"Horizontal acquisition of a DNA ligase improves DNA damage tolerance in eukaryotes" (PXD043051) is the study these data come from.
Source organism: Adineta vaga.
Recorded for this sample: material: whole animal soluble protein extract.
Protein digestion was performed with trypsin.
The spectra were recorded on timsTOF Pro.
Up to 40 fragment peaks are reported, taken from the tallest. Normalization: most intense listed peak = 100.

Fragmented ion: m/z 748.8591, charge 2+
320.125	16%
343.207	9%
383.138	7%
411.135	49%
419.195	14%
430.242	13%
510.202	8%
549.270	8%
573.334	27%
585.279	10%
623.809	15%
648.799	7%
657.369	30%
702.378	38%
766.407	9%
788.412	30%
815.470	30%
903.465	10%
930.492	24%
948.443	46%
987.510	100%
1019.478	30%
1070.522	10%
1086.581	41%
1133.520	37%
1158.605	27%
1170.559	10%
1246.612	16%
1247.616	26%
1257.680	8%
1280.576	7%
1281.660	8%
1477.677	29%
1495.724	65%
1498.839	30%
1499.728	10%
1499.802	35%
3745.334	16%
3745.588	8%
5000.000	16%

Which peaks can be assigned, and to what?
a3 383.138 | b3 411.135 | b4 510.202 | y6 573.334 | y12(2+) 623.809 | y7 702.378 | y8 815.470 | y9 930.492 | y10 987.510 | y11 1086.581 | y12 1246.612

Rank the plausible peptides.
SYC[Carbamidomethyl]VGDIEGNALAK
Probability: 99%
Competing matches: none

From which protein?
Cdc23 domain-containing protein (EDS130_LOCUS14875, A0A814X058, Adineta ricciae), residues 470 to 483 (shared; other genes: 5).

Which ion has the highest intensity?
That's y10 at m/z 987.510, in other words the last 10 residues (GDIEGNALAK), charge 1+.

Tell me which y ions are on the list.
y6, y7, y8, y9, y10, y11 and y12.